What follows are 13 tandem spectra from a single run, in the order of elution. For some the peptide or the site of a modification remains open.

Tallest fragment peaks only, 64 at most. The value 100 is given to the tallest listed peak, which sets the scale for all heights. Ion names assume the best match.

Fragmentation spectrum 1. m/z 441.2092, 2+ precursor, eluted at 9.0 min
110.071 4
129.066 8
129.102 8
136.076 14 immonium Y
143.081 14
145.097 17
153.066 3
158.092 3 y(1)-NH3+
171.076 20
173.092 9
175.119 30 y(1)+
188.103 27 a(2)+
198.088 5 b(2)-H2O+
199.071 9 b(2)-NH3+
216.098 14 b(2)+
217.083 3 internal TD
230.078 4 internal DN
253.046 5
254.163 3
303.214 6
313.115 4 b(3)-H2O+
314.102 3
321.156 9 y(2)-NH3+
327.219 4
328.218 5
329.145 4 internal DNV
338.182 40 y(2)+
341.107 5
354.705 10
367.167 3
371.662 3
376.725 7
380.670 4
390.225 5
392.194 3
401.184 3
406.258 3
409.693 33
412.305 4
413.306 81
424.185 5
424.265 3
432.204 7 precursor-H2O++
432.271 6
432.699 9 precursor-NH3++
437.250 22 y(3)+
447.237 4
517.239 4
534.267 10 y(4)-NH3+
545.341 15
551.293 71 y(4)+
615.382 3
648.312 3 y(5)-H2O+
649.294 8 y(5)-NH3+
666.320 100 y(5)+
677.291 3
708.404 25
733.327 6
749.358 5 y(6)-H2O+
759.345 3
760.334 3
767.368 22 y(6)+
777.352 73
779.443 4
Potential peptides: {"NTDNVYR": 0.99}
Mass error: -0.1 ppm
Neutral mass: 880.404 Da

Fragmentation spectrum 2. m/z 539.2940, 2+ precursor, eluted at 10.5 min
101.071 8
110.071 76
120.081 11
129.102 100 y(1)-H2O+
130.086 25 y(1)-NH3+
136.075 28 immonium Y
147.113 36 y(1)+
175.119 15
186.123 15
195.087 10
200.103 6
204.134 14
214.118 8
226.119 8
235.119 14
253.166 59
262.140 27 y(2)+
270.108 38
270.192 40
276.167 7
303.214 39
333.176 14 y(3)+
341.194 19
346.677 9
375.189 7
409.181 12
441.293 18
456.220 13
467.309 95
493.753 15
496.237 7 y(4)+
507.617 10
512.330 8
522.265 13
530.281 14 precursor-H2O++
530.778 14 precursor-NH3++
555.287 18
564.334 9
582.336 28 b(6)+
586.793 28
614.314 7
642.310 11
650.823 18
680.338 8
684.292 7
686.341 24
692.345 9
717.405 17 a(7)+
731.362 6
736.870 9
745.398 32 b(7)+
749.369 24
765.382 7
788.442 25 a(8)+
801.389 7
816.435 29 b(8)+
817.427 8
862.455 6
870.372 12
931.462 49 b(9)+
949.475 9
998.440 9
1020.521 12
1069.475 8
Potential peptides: {"RGIGPTYADK": 0.90}
Mass error: +11.1 ppm
Neutral mass: 1076.573 Da

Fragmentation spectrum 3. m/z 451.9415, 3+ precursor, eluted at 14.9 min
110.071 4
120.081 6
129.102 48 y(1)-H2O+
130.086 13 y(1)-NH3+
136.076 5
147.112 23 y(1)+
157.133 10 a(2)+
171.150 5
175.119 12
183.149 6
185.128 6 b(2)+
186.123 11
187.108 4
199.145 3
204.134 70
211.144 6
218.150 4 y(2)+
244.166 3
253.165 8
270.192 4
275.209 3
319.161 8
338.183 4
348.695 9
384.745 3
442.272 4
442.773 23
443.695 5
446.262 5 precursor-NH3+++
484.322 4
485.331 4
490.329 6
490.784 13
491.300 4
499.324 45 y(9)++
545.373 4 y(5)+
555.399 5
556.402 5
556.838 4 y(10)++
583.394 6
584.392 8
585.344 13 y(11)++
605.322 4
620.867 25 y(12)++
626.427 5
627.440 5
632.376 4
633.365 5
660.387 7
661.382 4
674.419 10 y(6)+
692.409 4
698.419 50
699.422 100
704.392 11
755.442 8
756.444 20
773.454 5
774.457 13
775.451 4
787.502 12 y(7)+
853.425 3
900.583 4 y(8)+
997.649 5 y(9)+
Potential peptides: {"IAGDPLLEKAKAK": 0.99}
Mass error: -0.1 ppm
Neutral mass: 1352.803 Da
Further peaks fit a co-eluting peptide: LRITVDGK, charge 2, m/z 451.28; its peaks: 204.134 [y(2)+], 270.192 [b(2)+], 319.161 [y(3)+], 484.322 [b(4)+], 583.394 [b(5)+], 698.419 [b(6)+], 755.442 [b(7)+]

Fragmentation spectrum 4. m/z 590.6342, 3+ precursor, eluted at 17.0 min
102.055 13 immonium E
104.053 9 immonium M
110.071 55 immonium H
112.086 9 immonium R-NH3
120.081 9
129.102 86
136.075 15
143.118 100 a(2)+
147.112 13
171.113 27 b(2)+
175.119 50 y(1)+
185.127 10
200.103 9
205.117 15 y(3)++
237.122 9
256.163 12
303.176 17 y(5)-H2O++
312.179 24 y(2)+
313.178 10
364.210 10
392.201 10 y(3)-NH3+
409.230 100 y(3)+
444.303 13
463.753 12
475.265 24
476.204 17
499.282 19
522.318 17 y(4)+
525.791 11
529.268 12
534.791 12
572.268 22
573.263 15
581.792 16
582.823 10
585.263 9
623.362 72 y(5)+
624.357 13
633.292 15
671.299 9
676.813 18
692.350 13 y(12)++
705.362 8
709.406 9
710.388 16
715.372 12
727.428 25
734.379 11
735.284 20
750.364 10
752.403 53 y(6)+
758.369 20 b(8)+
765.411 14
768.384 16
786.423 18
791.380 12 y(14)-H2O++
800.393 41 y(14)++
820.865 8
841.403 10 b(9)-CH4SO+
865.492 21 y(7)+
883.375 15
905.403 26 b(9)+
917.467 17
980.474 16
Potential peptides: {"GITDKDGAM[+15.9949]IETIPHR": 0.99}
Mass error: +1.7 ppm
Neutral mass: 1768.881 Da

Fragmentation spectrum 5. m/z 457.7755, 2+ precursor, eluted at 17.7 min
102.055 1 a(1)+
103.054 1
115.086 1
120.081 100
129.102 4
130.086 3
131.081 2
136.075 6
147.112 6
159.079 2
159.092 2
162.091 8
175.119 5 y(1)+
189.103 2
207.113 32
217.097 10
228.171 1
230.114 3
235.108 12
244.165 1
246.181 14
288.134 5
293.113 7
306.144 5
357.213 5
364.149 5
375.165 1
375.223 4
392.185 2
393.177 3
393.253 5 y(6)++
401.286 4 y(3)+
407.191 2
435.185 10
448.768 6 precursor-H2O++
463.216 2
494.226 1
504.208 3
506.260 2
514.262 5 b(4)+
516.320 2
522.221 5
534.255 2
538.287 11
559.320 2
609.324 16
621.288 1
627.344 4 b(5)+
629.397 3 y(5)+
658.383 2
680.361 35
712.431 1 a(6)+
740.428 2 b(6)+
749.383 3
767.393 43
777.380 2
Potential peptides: {"ERLDIIR": 0.90}
Mass error: +2.1 ppm
Neutral mass: 913.536 Da
Further peaks fit a co-eluting peptide: FSAAYEVK, charge 2, m/z 457.74; its peaks: 147.112 [y(1)+], 235.108 [b(2)+], 246.181 [y(2)+], 306.144 [b(3)+], 375.223 [y(3)+], 538.287 [y(4)+], 609.324 [y(5)+], 680.361 [y(6)+], 767.393 [y(7)+]

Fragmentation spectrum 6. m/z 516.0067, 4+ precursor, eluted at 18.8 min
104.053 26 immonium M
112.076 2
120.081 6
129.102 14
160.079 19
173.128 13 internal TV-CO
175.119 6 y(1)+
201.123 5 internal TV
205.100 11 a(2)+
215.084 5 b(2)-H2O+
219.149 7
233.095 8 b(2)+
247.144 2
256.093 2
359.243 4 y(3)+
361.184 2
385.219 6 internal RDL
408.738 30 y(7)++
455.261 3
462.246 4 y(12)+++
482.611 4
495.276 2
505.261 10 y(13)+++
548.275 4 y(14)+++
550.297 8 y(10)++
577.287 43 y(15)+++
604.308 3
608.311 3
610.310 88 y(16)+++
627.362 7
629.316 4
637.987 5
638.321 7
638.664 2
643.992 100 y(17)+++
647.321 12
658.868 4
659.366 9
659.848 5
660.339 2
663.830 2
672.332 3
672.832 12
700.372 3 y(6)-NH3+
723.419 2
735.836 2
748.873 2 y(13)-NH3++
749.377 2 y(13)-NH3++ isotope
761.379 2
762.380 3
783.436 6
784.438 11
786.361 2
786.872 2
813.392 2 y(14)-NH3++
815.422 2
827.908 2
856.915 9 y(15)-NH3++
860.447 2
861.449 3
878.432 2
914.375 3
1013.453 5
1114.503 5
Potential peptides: {"MTVSEEREPADVSRDLAR": 0.99}
Mass error: +1.0 ppm
Neutral mass: 2059.998 Da

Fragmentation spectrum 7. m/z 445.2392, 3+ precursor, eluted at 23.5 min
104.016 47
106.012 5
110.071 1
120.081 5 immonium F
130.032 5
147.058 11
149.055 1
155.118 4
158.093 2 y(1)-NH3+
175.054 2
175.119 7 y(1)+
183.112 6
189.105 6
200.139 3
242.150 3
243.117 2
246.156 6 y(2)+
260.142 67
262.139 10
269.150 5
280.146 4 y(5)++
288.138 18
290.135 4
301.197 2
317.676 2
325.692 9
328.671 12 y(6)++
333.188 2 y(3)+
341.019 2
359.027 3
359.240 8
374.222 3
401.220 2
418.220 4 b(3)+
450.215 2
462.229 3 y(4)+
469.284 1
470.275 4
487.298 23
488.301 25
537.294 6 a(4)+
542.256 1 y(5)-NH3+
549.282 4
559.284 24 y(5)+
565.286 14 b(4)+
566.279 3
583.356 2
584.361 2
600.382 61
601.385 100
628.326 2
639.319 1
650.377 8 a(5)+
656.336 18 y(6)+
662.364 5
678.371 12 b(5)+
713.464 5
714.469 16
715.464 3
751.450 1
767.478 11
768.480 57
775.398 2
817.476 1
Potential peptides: {"FRNFLPPESAR": 0.99}
Mass error: +1.4 ppm
Neutral mass: 1332.696 Da

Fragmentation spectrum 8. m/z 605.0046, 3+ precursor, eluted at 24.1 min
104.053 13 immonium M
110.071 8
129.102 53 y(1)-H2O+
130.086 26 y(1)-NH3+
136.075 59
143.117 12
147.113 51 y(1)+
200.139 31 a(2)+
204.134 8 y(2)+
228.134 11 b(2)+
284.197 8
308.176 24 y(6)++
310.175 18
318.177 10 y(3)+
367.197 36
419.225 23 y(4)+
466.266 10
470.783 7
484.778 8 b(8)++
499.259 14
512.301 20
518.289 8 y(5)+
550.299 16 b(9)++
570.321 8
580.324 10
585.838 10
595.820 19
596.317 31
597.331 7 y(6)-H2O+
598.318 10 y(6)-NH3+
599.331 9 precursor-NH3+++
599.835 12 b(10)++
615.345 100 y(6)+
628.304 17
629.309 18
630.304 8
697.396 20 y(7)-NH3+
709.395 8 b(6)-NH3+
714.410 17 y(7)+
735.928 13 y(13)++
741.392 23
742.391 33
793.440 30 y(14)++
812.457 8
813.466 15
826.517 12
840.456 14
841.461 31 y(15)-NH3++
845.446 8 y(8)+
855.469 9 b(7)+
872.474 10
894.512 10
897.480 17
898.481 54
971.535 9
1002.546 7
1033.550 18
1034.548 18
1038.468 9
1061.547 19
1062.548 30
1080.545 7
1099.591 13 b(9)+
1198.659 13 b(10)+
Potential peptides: {"NLDKRVELMVPVTNGK": 0.99}
Mass error: -0.4 ppm
Neutral mass: 1811.992 Da

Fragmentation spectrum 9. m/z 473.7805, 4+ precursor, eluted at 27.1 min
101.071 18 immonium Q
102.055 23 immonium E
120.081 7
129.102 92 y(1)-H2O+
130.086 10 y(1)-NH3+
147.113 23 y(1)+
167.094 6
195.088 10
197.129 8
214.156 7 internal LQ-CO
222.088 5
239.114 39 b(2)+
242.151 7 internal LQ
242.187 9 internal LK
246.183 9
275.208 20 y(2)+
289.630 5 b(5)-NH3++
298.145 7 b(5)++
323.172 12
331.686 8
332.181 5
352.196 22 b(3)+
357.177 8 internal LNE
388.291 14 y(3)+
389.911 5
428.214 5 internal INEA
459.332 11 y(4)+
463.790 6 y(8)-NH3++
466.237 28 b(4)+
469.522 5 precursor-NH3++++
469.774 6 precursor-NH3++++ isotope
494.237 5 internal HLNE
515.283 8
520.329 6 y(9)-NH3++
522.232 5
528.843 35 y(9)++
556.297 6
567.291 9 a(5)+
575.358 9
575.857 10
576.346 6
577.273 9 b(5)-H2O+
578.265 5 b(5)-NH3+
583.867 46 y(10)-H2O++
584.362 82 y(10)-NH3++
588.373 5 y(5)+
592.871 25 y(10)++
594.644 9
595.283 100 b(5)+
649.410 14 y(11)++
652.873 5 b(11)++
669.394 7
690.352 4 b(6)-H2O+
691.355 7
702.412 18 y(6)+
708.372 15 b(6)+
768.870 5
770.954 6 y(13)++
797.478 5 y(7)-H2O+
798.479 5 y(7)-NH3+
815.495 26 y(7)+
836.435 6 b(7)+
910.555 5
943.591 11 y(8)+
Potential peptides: {"THLNELQLKINEALKK": 0.99}
Mass error: +2.0 ppm
Neutral mass: 1891.093 Da

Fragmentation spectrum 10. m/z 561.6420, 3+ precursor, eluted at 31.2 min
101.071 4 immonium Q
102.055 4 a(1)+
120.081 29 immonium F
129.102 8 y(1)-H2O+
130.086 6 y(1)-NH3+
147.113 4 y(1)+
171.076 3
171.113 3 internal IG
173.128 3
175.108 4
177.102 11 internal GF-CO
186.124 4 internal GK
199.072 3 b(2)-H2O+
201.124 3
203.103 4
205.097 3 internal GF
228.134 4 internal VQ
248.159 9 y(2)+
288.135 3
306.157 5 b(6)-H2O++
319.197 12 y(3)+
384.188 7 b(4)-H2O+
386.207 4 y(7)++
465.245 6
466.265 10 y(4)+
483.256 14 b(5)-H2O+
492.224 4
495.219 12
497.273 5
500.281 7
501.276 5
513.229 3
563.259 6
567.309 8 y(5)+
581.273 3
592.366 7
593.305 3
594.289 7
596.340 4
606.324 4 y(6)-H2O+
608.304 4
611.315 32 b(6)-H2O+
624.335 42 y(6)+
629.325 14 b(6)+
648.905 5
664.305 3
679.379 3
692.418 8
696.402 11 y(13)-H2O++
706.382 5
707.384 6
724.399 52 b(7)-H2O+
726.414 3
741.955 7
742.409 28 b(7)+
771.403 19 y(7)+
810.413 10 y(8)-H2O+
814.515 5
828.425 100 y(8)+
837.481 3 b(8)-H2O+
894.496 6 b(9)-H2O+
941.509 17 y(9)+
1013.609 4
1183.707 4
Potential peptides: {"ESGKVQIIGFGTFATK": 0.99}
Mass error: +0.1 ppm
Neutral mass: 1681.904 Da

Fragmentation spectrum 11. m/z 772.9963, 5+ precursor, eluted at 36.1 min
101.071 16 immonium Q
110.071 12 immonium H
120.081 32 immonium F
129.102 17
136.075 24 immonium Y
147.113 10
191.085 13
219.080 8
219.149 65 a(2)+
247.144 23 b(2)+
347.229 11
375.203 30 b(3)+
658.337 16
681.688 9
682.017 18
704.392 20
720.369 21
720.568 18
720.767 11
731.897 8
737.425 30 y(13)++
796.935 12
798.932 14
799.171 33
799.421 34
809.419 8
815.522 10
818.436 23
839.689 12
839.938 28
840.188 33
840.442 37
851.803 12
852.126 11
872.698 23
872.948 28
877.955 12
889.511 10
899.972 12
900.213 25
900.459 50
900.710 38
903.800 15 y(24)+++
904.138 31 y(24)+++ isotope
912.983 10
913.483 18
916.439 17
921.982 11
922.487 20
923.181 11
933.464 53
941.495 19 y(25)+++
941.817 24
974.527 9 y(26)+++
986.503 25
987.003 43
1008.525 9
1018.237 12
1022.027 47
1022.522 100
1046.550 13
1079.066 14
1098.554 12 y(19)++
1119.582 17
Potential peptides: {"FVQMYGDVVLGVQKTPDEDHEPFETAIAAIKKER": 0.60, "something else": 0.40}
Neutral mass: 3859.945 Da
Further peaks fit a co-eluting peptide: SMANGLRELKHELLSYEAIDNGNSVTVK, charge 4, m/z 772.90; its peaks: 147.113 [y(1)+], 219.080 [b(2)+], 347.229 [y(3)+], 704.392 [y(7)+], 818.436 [y(8)+], 933.464 [y(9)+], 1046.550 [y(10)+]

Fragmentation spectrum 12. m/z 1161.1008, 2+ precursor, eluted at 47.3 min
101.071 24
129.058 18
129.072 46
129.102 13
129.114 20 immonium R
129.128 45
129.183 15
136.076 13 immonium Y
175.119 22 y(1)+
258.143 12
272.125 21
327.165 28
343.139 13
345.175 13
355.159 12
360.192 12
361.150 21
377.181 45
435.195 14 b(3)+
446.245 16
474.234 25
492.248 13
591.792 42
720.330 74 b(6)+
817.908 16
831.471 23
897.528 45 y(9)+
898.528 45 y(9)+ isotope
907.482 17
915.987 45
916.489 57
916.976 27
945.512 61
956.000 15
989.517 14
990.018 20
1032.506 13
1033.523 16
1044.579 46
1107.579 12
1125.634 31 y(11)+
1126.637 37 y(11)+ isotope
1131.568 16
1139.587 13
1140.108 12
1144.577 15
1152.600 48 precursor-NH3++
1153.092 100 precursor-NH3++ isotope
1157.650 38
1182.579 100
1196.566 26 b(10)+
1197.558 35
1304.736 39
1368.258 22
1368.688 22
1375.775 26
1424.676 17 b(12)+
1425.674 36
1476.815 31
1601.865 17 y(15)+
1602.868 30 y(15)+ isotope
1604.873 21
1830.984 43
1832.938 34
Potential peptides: {"YRDLGDFITDLDKAIANPAGR": 0.90}
Mass error: +2.5 ppm
Neutral mass: 2320.187 Da
Further peaks fit a co-eluting peptide: SGISFPEGATAFLVNGNSSLVVR, charge 2, m/z 1161.61; its peaks: 258.143 [b(3)+], 345.175 [b(4)+], 492.248 [b(5)+], 831.471 [y(8)+], 945.512 [y(9)+], 1044.579 [y(10)+], 1304.736 [y(12)+], 1375.775 [y(13)+], 1476.815 [y(14)+], 1604.873 [y(16)+], 1830.984 [y(18)+]

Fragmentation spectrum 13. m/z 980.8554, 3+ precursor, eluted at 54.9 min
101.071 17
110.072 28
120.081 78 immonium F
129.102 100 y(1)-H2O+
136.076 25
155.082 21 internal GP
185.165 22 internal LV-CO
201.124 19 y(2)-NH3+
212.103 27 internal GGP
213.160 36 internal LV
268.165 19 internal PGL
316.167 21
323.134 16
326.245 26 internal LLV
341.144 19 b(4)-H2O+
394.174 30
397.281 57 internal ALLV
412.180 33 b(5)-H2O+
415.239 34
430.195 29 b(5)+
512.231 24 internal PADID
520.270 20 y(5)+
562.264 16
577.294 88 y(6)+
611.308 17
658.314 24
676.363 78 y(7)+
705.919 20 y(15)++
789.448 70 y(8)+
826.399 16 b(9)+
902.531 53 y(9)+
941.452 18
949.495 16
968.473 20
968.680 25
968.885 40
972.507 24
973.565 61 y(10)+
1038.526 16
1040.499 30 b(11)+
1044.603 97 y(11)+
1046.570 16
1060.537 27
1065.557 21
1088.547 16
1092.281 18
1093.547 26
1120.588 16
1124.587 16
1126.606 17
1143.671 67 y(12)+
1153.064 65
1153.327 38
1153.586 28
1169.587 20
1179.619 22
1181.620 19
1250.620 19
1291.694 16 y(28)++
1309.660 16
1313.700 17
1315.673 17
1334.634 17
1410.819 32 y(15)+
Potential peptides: {"EAGTAPADIDVFGATGGPGLVAALLVGNSTAK": 0.90}
Mass error: +6.9 ppm
Neutral mass: 2939.544 Da

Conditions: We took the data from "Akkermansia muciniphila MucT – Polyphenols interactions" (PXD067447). The sample was sourced from Akkermansia muciniphila ATCC BAA-835. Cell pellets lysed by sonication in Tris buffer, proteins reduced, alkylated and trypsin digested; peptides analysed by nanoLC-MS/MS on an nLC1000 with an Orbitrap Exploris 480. Sample conditions: strain: MucT (ATCC BAA-835); material: cells; medium: basal medium; treatment: vehicle control; time: 21 h. The peptides result from digestion with trypsin. Setup: Orbitrap Exploris 480, HCD.